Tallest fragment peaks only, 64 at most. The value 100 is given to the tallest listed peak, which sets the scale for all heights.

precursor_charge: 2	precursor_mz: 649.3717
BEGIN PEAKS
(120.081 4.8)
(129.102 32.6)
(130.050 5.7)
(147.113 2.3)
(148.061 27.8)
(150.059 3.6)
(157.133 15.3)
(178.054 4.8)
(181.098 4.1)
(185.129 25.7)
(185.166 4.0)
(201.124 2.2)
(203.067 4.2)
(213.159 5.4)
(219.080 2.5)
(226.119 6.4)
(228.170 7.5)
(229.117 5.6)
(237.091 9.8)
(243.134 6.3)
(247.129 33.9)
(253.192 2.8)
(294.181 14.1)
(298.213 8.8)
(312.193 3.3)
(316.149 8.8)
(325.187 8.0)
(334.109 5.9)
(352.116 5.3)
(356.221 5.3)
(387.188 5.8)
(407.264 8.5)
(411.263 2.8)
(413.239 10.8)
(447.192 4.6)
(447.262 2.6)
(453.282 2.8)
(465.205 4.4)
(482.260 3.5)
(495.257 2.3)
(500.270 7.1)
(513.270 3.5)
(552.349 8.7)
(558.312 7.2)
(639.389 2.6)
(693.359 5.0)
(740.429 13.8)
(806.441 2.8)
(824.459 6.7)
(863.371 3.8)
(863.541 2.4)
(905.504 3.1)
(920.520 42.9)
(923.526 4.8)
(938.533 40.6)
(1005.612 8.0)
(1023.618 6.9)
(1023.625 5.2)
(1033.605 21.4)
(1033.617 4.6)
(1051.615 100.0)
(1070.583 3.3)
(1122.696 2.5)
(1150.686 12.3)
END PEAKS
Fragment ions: y1 (148.061), y2 (247.129), y5 (558.312), y10 (1070.583), b2 (228.170), b4 (453.282), b5 (552.349), b6 (639.389), b7 (740.429), b9 (938.533), b10 (1051.615), b11 (1150.686), y1-H2O (130.050), y2-H2O (229.117), b9-H2O (920.520), b10-H2O (1033.605), a10 (1023.618), a11 (1122.696), LV-CO internal (185.166), LV internal (213.159), PQ internal (226.119), PTL-H2O internal (294.181), PTL internal (312.193), VPQ internal (325.187), STPT internal (387.188), PTLV internal (411.263), TPTL internal (413.239), PQVST internal (513.270)
Best match: KVPQVSTPTLVE
Conf.: 0.99
Modified residues: none; Elemental formula: C58H100N14O19; Calculated mass: 1296.7289 Da; Share of listed intensity explained: 64%; Measured neutral mass: 1296.729 Da; Cleavage: one end was not made by the enzyme

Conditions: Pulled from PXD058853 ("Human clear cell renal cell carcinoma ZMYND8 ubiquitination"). In terms of species, the sample is from Homo sapiens. Experimental condition: strain: HEK293T; material: cell lysate immunoprecipitate; genotype: overexpression of tagged ZMYND8, ubiquitin and SPOP. Peptides were produced with trypsin as the protease. Spectra from LTQ Orbitrap Elite. The peak lists were processed by MaxQuant, which moves fragments of known charge to their 1+ m/z.